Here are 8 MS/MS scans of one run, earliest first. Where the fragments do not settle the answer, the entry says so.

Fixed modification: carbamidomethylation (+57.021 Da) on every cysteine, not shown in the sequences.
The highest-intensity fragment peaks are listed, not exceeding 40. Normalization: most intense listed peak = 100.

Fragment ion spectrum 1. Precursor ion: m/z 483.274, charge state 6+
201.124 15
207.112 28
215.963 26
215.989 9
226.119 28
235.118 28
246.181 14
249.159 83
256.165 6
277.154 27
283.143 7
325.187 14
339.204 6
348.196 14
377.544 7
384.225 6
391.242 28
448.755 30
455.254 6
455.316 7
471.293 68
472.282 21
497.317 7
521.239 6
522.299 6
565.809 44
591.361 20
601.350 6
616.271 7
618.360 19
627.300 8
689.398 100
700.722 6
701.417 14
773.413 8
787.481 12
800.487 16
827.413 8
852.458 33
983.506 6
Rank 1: ALAAAGLEVTSIRDVTPVPHN(+0.98)GARPPKR, uncertain
Observed mass: 2893.600 Da
Peak identities: y4++ 249.159, b3+ 256.165, y10+++ 377.544, y7++ 391.242, y8++ 448.755, b6+ 455.254, y4+ 497.317, y10++ 565.809, b13-H2O++ 618.360

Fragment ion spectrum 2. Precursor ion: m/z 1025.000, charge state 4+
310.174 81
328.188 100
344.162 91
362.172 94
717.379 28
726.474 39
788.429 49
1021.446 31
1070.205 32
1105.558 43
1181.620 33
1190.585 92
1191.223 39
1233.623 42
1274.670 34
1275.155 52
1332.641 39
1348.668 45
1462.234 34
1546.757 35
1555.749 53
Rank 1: EVVSNPYTVGETASN(+0.98)GEKLQNQTTTVDKTSEAAANNISK, outside chance; else EVVSN(+0.98)PYTVGETASNGEKLQNQTTTVDKTSEAAANNISK, outside chance; else EVVSNPYTVGETASNGEKLQNQTTTVDKTSEAAANNISK at M+1, outside chance
Observed mass: 4095.971 Da
Peak identities (best match): b3-H2O+ 310.174, b3+ 328.188, PYT-H2O internal 344.162, PYT internal 362.172, y7+ 717.379, y8+ 788.429, y11+ 1105.558, y22++ 1181.620, y12+ 1233.623, y24++ 1274.670, y13+ 1348.668

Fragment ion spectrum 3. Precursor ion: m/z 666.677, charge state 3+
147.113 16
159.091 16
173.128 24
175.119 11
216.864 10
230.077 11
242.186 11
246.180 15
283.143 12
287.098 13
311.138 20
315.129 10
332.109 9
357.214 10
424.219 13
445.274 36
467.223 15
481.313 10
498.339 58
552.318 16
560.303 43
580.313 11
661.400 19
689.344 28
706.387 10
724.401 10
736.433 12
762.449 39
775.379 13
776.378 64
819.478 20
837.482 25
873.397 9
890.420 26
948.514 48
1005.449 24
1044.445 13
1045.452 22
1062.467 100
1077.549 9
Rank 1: IKFYIATVGN(+0.98)NSEDAQVK, probable; else IKFYIATVGNN(+0.98)SEDAQVK, outside chance
Formula: C89H140N22O30
Observed mass: 1997.009 Da
Peak identities (best match): y1+ 147.113, N(+0.98)N internal 230.077, b2+ 242.186, y2+ 246.180, FY-CO internal 283.143, GN(+0.98)N internal 287.098, FY internal 311.138, DAQ internal 315.129, SED internal 332.109, y3-NH3+ 357.214, FYI internal 424.219, y4+ 445.274, b4+ 552.318, y5+ 560.303, y6+ 689.344, b6+ 736.433, y7+ 776.378, b7-H2O+ 819.478, b7+ 837.482, y8-NH3+ 873.397, y8+ 890.420, y9+ 1005.449, y10-H2O+ 1044.445, y10-NH3+ 1045.452, y10+ 1062.467

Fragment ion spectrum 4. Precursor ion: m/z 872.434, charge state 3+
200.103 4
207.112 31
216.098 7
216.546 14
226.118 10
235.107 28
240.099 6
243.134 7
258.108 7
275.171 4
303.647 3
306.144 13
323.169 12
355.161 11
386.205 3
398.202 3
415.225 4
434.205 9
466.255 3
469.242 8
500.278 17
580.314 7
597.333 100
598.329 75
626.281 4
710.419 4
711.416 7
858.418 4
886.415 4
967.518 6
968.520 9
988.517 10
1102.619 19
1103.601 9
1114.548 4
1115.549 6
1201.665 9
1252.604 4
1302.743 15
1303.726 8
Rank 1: SFAQPQESTTLESQLEQLPPQQK at M+1, uncertain; else SFAQPQESTTLESQ(+0.98)LEQLPPQQK, outside chance; else SFAQPQ(+0.98)ESTTLESQLEQLPPQQK, outside chance
Observed mass: 2614.280 Da (M+1 peak)
Peak identities (best match): AQ internal 200.103, a2+ 207.112, SQ internal 216.098, QP internal 226.118, b2+ 235.107, QE-H2O internal 240.099, LE internal 243.134, QE internal 258.108, y2+ 275.171, b3+ 306.144, PPQ internal 323.169, PQE internal 355.161, y3-NH3+ 386.205, b4+ 434.205, y4+ 500.278, y5-NH3+ 580.314, y5+ 597.333, y6+ 710.419, y6+ isotope 711.416, y8+ 967.518, y8+ isotope 968.520

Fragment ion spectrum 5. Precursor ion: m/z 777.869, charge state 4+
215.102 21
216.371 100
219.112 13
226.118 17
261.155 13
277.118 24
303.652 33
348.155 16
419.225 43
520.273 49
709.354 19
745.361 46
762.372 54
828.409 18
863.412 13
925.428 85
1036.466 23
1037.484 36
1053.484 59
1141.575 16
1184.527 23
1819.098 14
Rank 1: AN(+0.98)KGNKDVVDVFEATTAYMQYNQTGTNK, uncertain; else ANKGN(+0.98)KDVVDVFEATTAYMQYNQTGTNK, uncertain
Observed mass: 3107.447 Da
Peak identities (best match): DV internal 215.102, y2+ 261.155, FE internal 277.118, FEA internal 348.155, y4+ 419.225, y5+ 520.273, b13++ 709.354, y7-NH3+ 745.361, y7+ 762.372, b8+ 828.409, y8+ 925.428, y9-NH3+ 1036.466, y9+ 1053.484, b11+ 1141.575, y10+ 1184.527

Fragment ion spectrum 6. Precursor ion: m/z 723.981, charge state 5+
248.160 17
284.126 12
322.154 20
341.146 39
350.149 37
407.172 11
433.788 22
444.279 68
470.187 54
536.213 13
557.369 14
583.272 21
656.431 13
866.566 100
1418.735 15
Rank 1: YWGEPIPIIHWEDGTSTALPENELPLVLPVTK at M+1, favoured; else YWGEPIPIIHWEDGTSTALPEN(+0.98)ELPLVLPVTK, outside chance
Observed mass: 3614.869 Da (M+1 peak)
Peak identities (best match): y2+ 248.160, a2+ 322.154, PEN internal 341.146, b2+ 350.149, b3+ 407.172, y8++ 433.788, y4+ 444.279, PENE internal 470.187, b4+ 536.213, y5+ 557.369, PENEL internal 583.272, y6+ 656.431, y8+ 866.566

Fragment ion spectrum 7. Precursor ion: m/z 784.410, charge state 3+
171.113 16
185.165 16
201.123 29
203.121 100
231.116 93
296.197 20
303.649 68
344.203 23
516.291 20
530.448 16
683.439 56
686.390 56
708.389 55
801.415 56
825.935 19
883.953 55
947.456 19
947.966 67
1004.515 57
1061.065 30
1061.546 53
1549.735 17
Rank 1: MVIIEDLISTGGSVLDAVAAAQR, carrying a sodium ion in place of a proton (+21.982 Da) at an undetermined site, uncertain
Observed mass: 2350.208 Da
Peak identities: AV internal 171.113, IS internal 201.123, a2+ 203.121, b2+ 231.116, b3+ 344.203, y5+ 516.291, y7+ 686.390, y17++ 825.935, y19++ 947.966, y20++ 1004.515, y21++ 1061.065

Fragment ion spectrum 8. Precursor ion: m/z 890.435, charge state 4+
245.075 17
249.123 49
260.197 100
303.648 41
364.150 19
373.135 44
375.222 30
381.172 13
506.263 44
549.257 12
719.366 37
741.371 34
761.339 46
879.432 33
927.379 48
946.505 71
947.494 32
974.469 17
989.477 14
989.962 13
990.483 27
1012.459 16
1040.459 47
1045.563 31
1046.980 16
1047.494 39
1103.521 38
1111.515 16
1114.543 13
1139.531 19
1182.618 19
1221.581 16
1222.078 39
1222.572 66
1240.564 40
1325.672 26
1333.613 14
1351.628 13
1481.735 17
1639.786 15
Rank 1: TFDEQVANLVTILDGYFEGGGQHVNLNVMDLK, carrying a sodium ion in place of a proton (+21.982 Da) at an undetermined site, probable
Observed mass: 3557.711 Da
Peak identities: b2+ 249.123, y2+ 260.197, b3+ 364.150, y3+ 375.222, y4+ 506.263, y6+ 719.366, y14++ 741.371, y16++ 879.432, b8+ 927.379, y8+ 946.505, y18++ 989.477, a9+ 1012.459, b9+ 1040.459, y9+ 1045.563, y19++ 1046.980, y20++ 1103.521, b10+ 1139.531, y10+ 1182.618, b11-H2O+ 1222.572, b11+ 1240.564, y14+ 1481.735

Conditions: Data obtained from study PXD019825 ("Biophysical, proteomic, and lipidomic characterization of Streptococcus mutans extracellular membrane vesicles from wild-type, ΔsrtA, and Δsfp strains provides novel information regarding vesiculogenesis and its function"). This sample is of Streptococcus mutans serotype C origin. Sample details: material: cytoplasmic membrane; medium: Terleckyj defined medium; genotype: srtA deletion. Protease for the digest: trypsin. The instrument was Q Exactive HF.